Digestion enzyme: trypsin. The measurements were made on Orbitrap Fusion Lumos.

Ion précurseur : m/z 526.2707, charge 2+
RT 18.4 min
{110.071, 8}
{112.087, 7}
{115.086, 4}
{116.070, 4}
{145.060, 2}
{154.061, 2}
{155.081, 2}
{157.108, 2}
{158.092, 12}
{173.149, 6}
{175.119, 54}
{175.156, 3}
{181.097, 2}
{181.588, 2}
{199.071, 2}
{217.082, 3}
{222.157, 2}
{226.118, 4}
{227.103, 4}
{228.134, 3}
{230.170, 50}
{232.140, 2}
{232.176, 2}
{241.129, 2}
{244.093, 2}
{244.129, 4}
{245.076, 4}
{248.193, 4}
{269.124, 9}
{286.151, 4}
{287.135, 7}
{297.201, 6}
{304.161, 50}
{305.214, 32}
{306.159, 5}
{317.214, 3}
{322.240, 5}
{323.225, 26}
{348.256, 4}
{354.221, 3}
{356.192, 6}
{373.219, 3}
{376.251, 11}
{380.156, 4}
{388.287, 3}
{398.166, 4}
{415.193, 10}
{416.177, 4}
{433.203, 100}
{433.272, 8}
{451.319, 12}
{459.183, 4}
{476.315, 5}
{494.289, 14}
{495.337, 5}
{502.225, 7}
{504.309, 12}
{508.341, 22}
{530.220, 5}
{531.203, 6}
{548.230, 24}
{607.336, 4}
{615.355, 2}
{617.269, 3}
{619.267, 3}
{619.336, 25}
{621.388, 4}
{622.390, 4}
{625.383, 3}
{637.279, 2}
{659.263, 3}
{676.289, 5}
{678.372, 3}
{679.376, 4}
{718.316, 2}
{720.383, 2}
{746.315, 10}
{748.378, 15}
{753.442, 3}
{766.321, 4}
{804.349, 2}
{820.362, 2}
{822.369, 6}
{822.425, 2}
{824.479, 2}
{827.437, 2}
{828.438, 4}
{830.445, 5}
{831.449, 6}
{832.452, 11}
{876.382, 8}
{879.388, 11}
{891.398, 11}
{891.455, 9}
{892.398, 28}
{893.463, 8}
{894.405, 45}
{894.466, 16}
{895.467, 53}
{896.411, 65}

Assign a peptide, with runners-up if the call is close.
[TMTpro]-AGADEER [almost certain, 99%]

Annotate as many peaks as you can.
112.087 is R-NH3 immonium | 157.108 is y1-H2O | 158.092 is y1-NH3 | 175.119 is y1 | 244.093 is internal GAD | 286.151 is y2-H2O | 287.135 is y2-NH3 | 304.161 is y2 | 305.214 is cleaved tag | 348.256 is a1 | 376.251 is b1 | 415.193 is y3-H2O | 416.177 is y3-NH3 | 433.203 is y3 | 433.272 is b2 | 476.315 is a3 | 504.309 is b3 | 530.220 is y4-H2O | 531.203 is y4-NH3 | 548.230 is y4 | 619.267 is y5 | 619.336 is b4 | 659.263 is y6-NH3 | 676.289 is y6 | 720.383 is a5 | 748.378 is b5

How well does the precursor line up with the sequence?
We calculate m/z 526.2706, so the error is +0.2 ppm.

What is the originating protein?
T-complex protein 1 subunit beta (Cct2, P80314), residues 14 to 20.